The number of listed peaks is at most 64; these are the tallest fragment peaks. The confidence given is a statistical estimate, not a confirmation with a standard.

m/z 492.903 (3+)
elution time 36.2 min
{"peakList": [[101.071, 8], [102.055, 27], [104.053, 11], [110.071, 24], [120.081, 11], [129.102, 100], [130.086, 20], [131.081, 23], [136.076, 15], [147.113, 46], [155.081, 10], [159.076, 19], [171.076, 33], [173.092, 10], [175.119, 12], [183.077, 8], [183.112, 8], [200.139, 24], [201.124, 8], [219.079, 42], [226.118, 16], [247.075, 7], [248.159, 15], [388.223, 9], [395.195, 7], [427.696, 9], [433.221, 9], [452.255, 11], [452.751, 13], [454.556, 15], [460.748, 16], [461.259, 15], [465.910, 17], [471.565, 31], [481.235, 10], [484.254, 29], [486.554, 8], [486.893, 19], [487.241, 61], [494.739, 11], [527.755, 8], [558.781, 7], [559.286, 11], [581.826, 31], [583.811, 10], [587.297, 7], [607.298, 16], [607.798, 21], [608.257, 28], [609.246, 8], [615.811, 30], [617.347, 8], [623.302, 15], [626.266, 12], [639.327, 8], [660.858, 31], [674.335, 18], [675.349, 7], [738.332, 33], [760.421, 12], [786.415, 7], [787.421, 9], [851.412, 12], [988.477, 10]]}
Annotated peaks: 147.11: y1, 248.16: y2, 395.20: y3, 623.30: y5, 738.33: y6, 851.41: y7, 988.48: y8, 494.74: y8(2+), 558.78: y9(2+), 615.81: y10(2+), 454.56: y11(3+), 247.08: b2, 626.27: b5, 427.70: b7(2+), 129.10: y1-H2O, 130.09: y1-NH3, 674.34: y6-CH4SO, 787.42: y7-CH4SO, 583.81: y10-CH4SO(2+), 607.30: y10-NH3(2+), 608.26: b5-H2O, 609.25: b5-NH3, 219.08: a2, 471.57: precursor-CH4SO(3+), 486.89: precursor-H2O(3+), 102.06: immonium E, 104.05: immonium M, 110.07: immonium H, 607.80: y10-NH3(2+) 13C
Top hit: DMNKHIDEVM[Oxidation]TK [90%]
Modifications: oxidation on M10; Formula: C60H101N17O22S2; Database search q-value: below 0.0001; Protein: Inosine-5'-monophosphate dehydrogenase (guaB, A0A139LT80); Position in protein: 148-159; Organism: Bacteroides intestinalis; Observed mass: 1475.687 Da; Order not shown by the fragments: E8-V9

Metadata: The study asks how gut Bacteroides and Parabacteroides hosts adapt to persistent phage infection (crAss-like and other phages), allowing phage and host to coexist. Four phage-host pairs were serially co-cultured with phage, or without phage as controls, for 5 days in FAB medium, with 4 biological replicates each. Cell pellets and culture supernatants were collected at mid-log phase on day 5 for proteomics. Protease: trypsin. The fragmentation method was HCD, and the measurements were made on Orbitrap Exploris 480.